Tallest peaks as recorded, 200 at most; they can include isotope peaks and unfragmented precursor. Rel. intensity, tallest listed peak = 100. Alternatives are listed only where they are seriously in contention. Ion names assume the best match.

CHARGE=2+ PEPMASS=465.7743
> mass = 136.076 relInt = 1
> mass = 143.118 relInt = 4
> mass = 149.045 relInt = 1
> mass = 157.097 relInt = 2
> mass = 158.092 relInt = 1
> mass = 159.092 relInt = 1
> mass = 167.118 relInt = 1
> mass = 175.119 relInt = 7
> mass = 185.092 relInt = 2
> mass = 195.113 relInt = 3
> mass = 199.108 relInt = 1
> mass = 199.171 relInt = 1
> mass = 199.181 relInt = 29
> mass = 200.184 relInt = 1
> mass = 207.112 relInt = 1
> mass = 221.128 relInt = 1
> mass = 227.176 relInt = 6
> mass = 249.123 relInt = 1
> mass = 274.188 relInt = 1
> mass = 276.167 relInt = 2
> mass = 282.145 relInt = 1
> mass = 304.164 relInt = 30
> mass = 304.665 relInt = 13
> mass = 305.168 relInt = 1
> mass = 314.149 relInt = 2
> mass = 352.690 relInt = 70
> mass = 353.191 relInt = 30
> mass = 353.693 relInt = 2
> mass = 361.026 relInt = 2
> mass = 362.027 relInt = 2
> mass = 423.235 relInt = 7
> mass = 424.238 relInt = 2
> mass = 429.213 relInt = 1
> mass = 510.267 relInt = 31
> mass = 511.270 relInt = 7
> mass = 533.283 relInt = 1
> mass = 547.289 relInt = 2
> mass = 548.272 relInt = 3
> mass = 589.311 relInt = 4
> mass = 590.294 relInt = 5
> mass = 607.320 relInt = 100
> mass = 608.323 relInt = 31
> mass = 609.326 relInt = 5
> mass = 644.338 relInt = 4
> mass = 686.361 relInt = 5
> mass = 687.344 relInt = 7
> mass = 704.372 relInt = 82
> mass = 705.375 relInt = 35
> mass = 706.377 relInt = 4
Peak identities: internal-PS-28 = 157.097, y1-17 = 158.092, internal-PP-28 = 167.118, y1 = 175.119, internal-PS = 185.092, internal-PP = 195.113, a2 = 199.181, a2 isotope = 200.184, internal-FT-28 = 221.128, b2 = 227.176, internal-FT = 249.123, y2 = 276.167, internal-PPS = 282.145, y5(2+) = 304.164, y5(2+) isotope = 304.665, y5(2+) 2nd isotope = 305.168, y6(2+) = 352.690, y6(2+) isotope = 353.191, y6(2+) 2nd isotope = 353.693, y3 = 423.235, y3 isotope = 424.238, internal-PPSF = 429.213, y4 = 510.267, y4 isotope = 511.270, y5-18 = 589.311, y5-17 = 590.294, y5 = 607.320, y5 isotope = 608.323, y5 2nd isotope = 609.326, y6-18 = 686.361, y6-17 = 687.344, y6 = 704.372, y6 isotope = 705.375, y6 2nd isotope = 706.377
Plausible peptides:
- IIPPSFTR: 99%
Mods: none | Molecular formula: C44H71N11O11 | Theoretical neutral mass: 929.5335 Da | Intensity explained: 95% | Bond coverage: 6 of 7 | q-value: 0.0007 | Protein match: Titin (Ttn, A2ASS6) | Protein positions: 8567-8574 | Organism: Mus musculus

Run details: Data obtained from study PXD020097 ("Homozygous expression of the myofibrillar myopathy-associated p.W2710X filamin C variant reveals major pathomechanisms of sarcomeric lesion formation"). The sample was prepared from Mus musculus. Sample conditions: material: soleus muscle fiber sarcoplasm, laser-microdissected; extract: tryptic digest. Proteins were cut into peptides with trypsin. Acquired on Q Exactive.